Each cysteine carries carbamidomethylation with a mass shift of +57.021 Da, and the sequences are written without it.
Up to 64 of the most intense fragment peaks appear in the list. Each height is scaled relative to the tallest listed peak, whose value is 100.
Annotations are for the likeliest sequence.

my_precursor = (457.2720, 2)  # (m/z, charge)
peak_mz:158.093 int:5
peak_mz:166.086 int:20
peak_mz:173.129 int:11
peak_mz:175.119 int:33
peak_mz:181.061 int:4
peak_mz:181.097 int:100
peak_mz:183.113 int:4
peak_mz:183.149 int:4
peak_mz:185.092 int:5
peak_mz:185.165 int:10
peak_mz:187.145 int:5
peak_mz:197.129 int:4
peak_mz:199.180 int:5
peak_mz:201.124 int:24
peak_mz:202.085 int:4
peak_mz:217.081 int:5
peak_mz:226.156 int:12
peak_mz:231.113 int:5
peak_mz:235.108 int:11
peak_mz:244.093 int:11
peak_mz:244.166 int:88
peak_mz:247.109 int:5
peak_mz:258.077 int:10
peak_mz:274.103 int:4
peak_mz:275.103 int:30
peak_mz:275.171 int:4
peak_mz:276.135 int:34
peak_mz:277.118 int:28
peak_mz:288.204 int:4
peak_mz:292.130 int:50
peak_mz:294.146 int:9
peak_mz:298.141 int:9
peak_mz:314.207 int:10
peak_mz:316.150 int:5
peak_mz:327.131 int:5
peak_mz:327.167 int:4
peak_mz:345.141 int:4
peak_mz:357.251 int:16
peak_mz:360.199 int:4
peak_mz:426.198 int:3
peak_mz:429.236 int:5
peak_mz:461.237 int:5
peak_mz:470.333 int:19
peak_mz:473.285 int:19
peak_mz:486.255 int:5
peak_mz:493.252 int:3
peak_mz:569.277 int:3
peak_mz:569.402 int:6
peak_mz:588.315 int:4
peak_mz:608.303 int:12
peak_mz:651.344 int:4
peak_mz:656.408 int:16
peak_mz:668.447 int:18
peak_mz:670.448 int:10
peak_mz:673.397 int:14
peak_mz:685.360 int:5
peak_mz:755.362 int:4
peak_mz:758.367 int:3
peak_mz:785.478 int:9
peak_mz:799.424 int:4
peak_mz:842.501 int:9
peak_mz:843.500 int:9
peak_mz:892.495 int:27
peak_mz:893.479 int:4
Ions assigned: y2 at 244.166; y3 at 357.251; y4 at 470.333; y5 at 569.402; y6 at 670.448; y7 at 785.478; y8 at 842.501; b3 at 244.093; b4 at 345.141; y2-H2O at 226.156; b4-H2O at 327.131; b5-H2O at 426.198; GDT internal at 274.103; DTV-H2O internal at 298.141; TVL internal at 314.207; DTV internal at 316.150; DTVL internal at 429.236; y8 13C at 843.500
Best hit: AGDTVLLPK
ID confidence: 99%
Modified residues: none; Matched intensity: 28%; Measured neutral mass: 912.529 Da

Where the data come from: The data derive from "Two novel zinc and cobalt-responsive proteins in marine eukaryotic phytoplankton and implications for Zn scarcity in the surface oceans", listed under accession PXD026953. Sample details: organism: Thalassiosira pseudonana; strain: CCMP1335; material: whole cells; treatment: cobalt added (no zinc); time: log phase; medium: EDTA-buffered trace metal seawater medium. Peptides were produced with trypsin as the protease. The spectra were recorded on Q Exactive.